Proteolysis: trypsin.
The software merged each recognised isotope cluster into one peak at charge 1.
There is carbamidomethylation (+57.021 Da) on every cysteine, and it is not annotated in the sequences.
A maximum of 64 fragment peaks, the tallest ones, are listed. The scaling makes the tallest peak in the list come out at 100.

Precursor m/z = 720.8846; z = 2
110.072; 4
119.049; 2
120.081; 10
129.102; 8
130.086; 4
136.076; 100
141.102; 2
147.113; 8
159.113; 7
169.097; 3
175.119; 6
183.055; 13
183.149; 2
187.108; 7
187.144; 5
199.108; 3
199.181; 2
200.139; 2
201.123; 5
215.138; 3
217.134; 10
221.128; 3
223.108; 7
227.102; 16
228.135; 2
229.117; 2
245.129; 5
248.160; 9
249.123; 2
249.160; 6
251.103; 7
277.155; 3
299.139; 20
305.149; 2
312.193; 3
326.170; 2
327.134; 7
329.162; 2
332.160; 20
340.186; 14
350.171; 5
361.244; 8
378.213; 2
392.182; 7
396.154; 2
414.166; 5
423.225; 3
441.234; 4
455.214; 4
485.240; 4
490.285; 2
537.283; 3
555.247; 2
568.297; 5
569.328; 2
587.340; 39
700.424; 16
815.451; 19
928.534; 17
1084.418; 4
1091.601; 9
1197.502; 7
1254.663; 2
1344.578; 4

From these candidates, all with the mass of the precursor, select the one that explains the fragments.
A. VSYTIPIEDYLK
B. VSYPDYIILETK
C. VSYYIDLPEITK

Option: C; peptide: VSYYIDLPEITK.

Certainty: 99%
Annotation:
y1 +K: 147.11
y2 +T: 248.16
y3 +I: 361.24
y4 +E: 490.29
y5 +P: 587.34
y6 +L: 700.42
y7 +D: 815.45
y8 +I: 928.53
y9 +Y: 1091.60
y10 +Y: 1254.66
b2 +VS: 187.11
b3 +Y: 350.17
y1-H2O: 129.10
y1-NH3: 130.09
y5-H2O: 569.33
b2-H2O: 169.10
b3-H2O: 332.16
a2: 159.11
internal IT-CO: 187.14
internal PE-CO: 199.11
internal ID-CO: 201.12
internal IT: 215.14
internal SY-CO: 223.11
internal PE: 227.10
internal ID: 229.12
internal YI-CO: 249.16
internal SY: 251.10
internal YI: 277.16
internal YY-CO: 299.14
internal DLP: 326.17
internal YY: 327.13
internal LPE: 340.19
internal YID: 392.18
internal SYY-H2O: 396.15
internal SYY: 414.17
internal PEIT: 441.23
internal DLPE: 455.21
internal YYID: 555.25
immonium Y: 136.08